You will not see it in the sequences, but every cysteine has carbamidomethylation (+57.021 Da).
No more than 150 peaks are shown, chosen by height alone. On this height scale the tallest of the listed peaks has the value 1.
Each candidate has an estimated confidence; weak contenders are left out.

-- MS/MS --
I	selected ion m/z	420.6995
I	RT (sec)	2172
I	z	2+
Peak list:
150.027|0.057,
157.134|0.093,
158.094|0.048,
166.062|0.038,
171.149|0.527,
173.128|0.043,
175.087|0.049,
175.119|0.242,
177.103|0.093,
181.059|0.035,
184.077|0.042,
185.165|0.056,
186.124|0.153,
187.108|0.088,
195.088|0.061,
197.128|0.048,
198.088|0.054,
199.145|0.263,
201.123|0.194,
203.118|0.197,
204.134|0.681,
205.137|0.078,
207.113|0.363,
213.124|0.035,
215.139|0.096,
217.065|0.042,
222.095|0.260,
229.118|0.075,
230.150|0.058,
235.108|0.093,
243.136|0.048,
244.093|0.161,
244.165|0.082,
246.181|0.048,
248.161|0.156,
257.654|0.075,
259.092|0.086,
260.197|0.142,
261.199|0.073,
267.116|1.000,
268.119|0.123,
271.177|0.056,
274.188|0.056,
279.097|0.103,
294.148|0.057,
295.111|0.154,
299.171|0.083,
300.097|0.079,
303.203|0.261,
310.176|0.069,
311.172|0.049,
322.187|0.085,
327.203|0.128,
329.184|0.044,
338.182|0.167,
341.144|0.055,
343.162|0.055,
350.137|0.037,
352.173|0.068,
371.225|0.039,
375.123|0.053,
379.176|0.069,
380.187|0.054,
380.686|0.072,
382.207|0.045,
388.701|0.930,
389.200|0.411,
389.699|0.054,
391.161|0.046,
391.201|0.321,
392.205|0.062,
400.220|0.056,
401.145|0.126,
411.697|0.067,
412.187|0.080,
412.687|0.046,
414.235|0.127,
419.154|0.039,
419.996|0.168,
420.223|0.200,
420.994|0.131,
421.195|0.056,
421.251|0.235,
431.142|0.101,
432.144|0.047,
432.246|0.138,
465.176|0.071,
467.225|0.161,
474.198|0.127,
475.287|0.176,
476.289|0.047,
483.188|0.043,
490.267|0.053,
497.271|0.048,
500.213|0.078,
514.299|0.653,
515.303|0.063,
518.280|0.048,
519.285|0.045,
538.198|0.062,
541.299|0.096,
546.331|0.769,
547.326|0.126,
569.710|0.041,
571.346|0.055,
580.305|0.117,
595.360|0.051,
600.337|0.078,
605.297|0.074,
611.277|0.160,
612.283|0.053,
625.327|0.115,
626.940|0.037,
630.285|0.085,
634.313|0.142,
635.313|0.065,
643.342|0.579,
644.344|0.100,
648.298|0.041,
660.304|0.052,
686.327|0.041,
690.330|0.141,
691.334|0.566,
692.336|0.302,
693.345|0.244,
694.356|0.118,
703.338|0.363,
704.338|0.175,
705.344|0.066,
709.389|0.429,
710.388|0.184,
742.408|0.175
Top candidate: M(+15.99)FNEVGK
P(correct): 99%
Modifications: oxidation on M1
Calculated mass: 839.3847 Da
Error: -0.3 ppm
Cleavages seen: 4 of 6
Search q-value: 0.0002
Protein: Succinyl-CoA ligase alpha subunit (sucD1, O67729)
Residues: 308-314
Protein's organism: Aquifex aeolicus
Observed mass: 839.384 Da
Order not fixed by the main ion series: M1-F2, G6-K7
Assigned peaks:
mz,ion
267.116,a2
388.701,p-CH4SO(2+)
204.134,y2
389.200,p-CH4SO(2+) 13C
303.203,y3
295.111,b2
186.124,y2-H2O
432.246,y4
414.235,y4-H2O
474.198,b4-CH4SO
268.119,a2 13C
187.108,y2-NH3
630.285,b6-CH4SO
412.187,p-NH3(2+)
205.137,y2 13C
411.697,p-H2O(2+)
538.198,b4
389.699,p-CH4SO(2+) 13C2
412.687,p-NH3(2+) 13C

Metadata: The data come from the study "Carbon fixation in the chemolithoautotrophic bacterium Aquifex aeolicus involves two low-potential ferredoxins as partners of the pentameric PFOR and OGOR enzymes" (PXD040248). The analysed material came from Aquifex aeolicus. Recorded for this sample: strain: VF5; material: cells; medium: SME mineral medium with thiosulfate under H2/CO2; time: late exponential phase; extract: total protein extract (5% SDS), S-Trap digestion. Digestion protease: trypsin. The mass spectrometer used was Q Exactive, with HCD as the fragmentation method.